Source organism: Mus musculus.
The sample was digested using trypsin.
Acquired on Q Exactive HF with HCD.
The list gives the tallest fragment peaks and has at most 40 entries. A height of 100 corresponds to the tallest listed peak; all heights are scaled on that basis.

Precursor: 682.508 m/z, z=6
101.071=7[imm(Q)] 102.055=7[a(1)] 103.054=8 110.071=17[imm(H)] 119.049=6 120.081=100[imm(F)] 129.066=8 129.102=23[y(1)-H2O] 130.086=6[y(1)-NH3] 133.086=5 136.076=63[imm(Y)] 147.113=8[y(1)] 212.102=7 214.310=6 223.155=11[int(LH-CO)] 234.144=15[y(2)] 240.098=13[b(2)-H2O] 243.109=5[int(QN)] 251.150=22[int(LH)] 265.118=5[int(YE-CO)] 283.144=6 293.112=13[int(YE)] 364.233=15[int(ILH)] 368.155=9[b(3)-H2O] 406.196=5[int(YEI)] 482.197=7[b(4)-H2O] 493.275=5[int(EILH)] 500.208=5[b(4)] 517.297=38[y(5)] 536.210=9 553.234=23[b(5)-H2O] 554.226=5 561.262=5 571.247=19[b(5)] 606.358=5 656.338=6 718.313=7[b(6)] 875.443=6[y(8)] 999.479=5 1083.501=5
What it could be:
  EQQNAFYEILHLPN[Deamidated]LTEEQRN[Deamidated]GFIQSLKDDPSVSK (confidence 0.20)
  EQQNAFYEILHLPN[Deamidated]LTEEQRNGFIQSLKDDPSVSK as its M+1 isotope (confidence 0.15)
  EQQNAFYEILHLPNLTEEQ[Deamidated]RN[Deamidated]GFIQSLKDDPSVSK (confidence 0.10)
  EQQNAFYEILHLPNLTEEQRN[Deamidated]GFIQ[Deamidated]SLKDDPSVSK (confidence 0.05)